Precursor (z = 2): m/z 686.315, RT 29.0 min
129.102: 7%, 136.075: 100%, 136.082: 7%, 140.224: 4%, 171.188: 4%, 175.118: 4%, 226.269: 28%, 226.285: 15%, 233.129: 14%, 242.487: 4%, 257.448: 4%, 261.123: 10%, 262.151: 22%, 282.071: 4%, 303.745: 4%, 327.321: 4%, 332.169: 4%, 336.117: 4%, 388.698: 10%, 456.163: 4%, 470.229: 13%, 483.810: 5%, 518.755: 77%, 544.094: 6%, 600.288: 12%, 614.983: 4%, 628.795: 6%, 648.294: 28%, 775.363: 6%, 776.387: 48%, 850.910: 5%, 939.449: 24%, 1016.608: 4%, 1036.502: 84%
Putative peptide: DGYPYKEQESR
Certainty: very strong
Molecular formula: C59H86N16O22
Calculated mass: 1370.6103 Da
Bond coverage: 8 of 10
Source protein: Methionine aminopeptidase (CHLRE_06g279750v5, A8J1Z0)
Location: 108-118
Organism: Chlamydomonas reinhardtii
Observed mass: 1370.615 Da
Order not fixed by the main ion series: E7-E9
Peak labels: imm. Y = 136.075 | y(8) = 1036.502 | y(8)²⁺ = 518.755 | y(6) = 776.387 | y(5) = 648.294 | y(7) = 939.449 | y(2) = 262.151 | int(YP-CO) = 233.129 | y(7)²⁺ = 470.229 | y(9)²⁺ = 600.288 | y(6)²⁺ = 388.698 | int(YP) = 261.123 | y(10)²⁺ = 628.795 | int(PYKEQE) = 775.363 | y(1) = 175.118 | b(3) = 336.117

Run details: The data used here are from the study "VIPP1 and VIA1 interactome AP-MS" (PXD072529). Organisms in this study: Synechocystis sp. PCC 6803 and Chlamydomonas reinhardtii. Sample details: extract: co-immunoprecipitation eluate, in-gel trypsin digest. Digestion protease: trypsin. Fragmentation by HCD.